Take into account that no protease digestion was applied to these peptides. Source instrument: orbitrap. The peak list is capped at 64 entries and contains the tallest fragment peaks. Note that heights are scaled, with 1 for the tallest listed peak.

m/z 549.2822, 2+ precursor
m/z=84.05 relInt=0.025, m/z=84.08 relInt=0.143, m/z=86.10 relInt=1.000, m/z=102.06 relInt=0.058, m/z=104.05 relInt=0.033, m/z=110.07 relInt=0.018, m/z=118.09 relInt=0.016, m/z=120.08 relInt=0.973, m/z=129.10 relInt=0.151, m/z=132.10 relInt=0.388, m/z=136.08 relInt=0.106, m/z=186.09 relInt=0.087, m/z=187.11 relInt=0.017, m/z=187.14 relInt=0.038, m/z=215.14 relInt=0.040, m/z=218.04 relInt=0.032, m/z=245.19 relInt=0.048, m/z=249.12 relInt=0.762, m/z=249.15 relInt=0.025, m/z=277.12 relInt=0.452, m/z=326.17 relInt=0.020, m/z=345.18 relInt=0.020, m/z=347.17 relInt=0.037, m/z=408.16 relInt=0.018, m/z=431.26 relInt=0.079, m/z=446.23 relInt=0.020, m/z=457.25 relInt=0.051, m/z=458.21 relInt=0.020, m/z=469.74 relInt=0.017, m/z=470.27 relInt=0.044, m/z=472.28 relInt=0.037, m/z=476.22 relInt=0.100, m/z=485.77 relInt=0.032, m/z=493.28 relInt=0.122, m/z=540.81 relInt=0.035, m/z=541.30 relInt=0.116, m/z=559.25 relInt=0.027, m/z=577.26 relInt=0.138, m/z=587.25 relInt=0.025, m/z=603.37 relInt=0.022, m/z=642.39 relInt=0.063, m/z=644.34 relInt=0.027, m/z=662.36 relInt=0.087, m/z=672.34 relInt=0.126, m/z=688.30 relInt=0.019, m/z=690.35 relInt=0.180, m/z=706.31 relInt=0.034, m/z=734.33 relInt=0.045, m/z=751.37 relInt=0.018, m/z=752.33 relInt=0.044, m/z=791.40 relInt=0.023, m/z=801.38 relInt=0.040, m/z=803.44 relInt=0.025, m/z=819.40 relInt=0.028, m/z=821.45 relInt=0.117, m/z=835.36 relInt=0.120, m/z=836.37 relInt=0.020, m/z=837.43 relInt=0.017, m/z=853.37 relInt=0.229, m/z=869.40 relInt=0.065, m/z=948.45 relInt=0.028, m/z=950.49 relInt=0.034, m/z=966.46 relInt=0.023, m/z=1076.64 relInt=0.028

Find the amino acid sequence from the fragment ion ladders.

The precursor sits at m/z 549.2822 with charge 2+, so the neutral mass is 1096.550 Da.

Series: y; read from: C-terminus; start: water plus a proton (19.018):
y1 132.10: +113.08 = L/I
y2 245.19: +113.09 = L/I
y 603.37: +358.18 = a gap (residues unknown)
y 821.45: +218.08 = tentatively A + M(+15.99), or M + S, order unknown
y 950.49: +129.04 = E
Last y ion to whole peptide (MH+): 147.07 = F

The b series goes from the N-terminus, and its starting value is a proton (1.007):
b2 277.12: +276.11 = tentatively E + F, order unknown
b3 408.16: +131.04 = M
b 752.33: +344.17 = a gap (residues unknown)
b 853.37: +101.04 = T
b 966.46: +113.09 = L/I
MH+ less water exceeds the last b ion by 113.09, corresponding to L/I

Across the two ladders, b 408.16 to the complement of y 603.37: 87.03 = S
Across the two ladders, b 752.33 to the complement of y 603.37: 257.14 = tentatively A + W, or E + K, or R + T, order unknown

That gives FEMS<gap 257.14>TLL; these steps do not settle the rest. Read L as L or I.

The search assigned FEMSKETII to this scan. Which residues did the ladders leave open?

257.14: KE, 257.138 by calculation
Whole peptide: calculated 1096.547 Da, measured 1096.550.

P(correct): 99%
Annotation: 86.10 = immonium L/I; 120.08 = immonium F; 249.12 = a2; 277.12 = b2; 132.10 = y1; 853.37 = b7; 84.08 = immonium K-NH3; 835.36 = b7-H2O; 821.45 = y7; 476.22 = internal EMSK; 102.06 = immonium E; 245.19 = y2; 734.33 = b6-H2O; 752.33 = b6; 215.14 = internal TI; 187.14 = internal TI-CO; 472.28 = internal KETI; 347.17 = internal MSK; 950.49 = y8; 104.05 = immonium M; 948.45 = b8-H2O; 803.44 = y7-H2O; 84.05 = immonium E-H2O; 966.46 = b8; 603.37 = y5; 345.18 = internal SKE; 446.23 = internal SKET; 408.16 = b3